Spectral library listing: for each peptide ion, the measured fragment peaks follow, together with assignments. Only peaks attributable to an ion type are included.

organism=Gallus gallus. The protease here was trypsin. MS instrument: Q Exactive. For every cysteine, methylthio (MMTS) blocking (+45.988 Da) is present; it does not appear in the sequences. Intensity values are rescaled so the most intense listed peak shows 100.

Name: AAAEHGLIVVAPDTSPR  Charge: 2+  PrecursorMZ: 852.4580
110.071 = 43 imm(H)
115.087 = 4 a2
143.084 = 10 b2
175.119 = 10 y1
255.145 = 12 y2-NH3
308.171 = 14 int HGL
324.130 = 5 int EHG
343.161 = 5 b4
421.255 = 9 int HGLI
437.212 = 5 int EHGL
452.226 = 30 a5
460.252 = 56 y4
480.219 = 32 b5
537.242 = 43 b6
622.329 = 25 a7
650.325 = 54 b7
672.330 = 35 y6
681.383 = 34 y13^2
735.414 = 8 a8
743.368 = 53 y7
763.409 = 40 b8
781.420 = 6 y15^2
842.437 = 57 y8
862.477 = 23 b9
941.504 = 85 y9
961.546 = 17 b10
1032.588 = 11 b11
1054.589 = 72 y10
1167.674 = 31 y11
1224.694 = 100 y12
Assignment confidence: 0.99

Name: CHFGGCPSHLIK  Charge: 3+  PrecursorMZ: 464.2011
110.071 = 100 imm(H)
120.081 = 79 imm(F)
122.010 = 23 a1
130.086 = 37 y1-NH3
147.113 = 35 y1
262.118 = 9 int FGG
287.063 = 44 b2
322.151 = 7 int PSH
338.184 = 11 int SHL
347.716 = 5 y6^2
510.343 = 7 y4
597.373 = 7 y5
694.428 = 12 y6
697.170 = 11 b6
881.257 = 6 b8
Assignment confidence: 0.99

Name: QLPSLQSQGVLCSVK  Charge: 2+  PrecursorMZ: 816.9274
147.111 = 41 y1
187.108 = 77 int SV
211.143 = 10 int LP
214.154 = 100 a2
224.136 = 26 b2-H2O
242.150 = 35 b2
298.174 = 25 int LPS
426.231 = 27 b4
482.210 = 20 y4
595.297 = 52 y5
687.343 = 18 y13-H2O^2
696.355 = 75 y13^2
751.384 = 30 y7
807.916 = 21 p-H2O^2
879.443 = 17 y8
966.474 = 63 y9
1077.506 = 21 y10-NH3
1094.530 = 35 y10
1190.585 = 93 y11-NH3
1207.607 = 16 y11
1294.645 = 22 y12
1391.703 = 94 y13
Assignment confidence: 0.99

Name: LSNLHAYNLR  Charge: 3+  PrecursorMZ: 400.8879
110.072 = 100 imm(H)
136.077 = 47 imm(Y)
157.108 = 29 y1-H2O
175.119 = 68 y1
271.176 = 7 y2-NH3
387.206 = 58 y6^2
443.750 = 11 y7^2
452.226 = 8 int SNLH
535.776 = 8 y9-NH3^2
544.285 = 24 y9^2
565.314 = 40 b5
636.346 = 97 b6
773.406 = 57 y6
886.492 = 8 y7
Assignment confidence: 0.99

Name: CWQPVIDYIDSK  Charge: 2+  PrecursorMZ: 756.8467
101.072 = 38 imm(Q)
136.076 = 16 imm(Y)
159.092 = 100 imm(W)
234.144 = 12 y2
308.091 = 47 a2
336.084 = 39 b2
349.172 = 7 y3
392.185 = 7 int IDY
425.239 = 11 int PVID
462.254 = 8 y4
464.138 = 6 b3
580.305 = 13 y10-H2O^2
625.321 = 13 y5
740.346 = 17 y6
853.433 = 15 y7
952.499 = 6 y8
1049.551 = 63 y9
1160.587 = 10 y10-NH3
Assignment confidence: 0.99

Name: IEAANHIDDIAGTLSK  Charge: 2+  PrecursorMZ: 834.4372
102.053 = 22 imm(E)
110.072 = 76 imm(H)
147.113 = 65 y1
215.137 = 47 a2
234.144 = 100 y2
243.133 = 81 b2
314.171 = 37 b3
347.230 = 26 y3
505.300 = 28 y5
576.332 = 24 y6
585.313 = 36 y11^2
608.313 = 33 a6
636.311 = 60 b6
642.324 = 29 y12^2
689.417 = 31 y7
713.367 = 66 y14^2
749.394 = 29 b7
768.880 = 25 y15-H2O^2
825.423 = 72 p-H2O^2
919.477 = 71 y9
979.443 = 55 b9
1032.559 = 55 y10
1092.525 = 32 b10
1163.556 = 36 b11
1169.612 = 38 y11
1425.711 = 25 y14
Assignment confidence: 0.99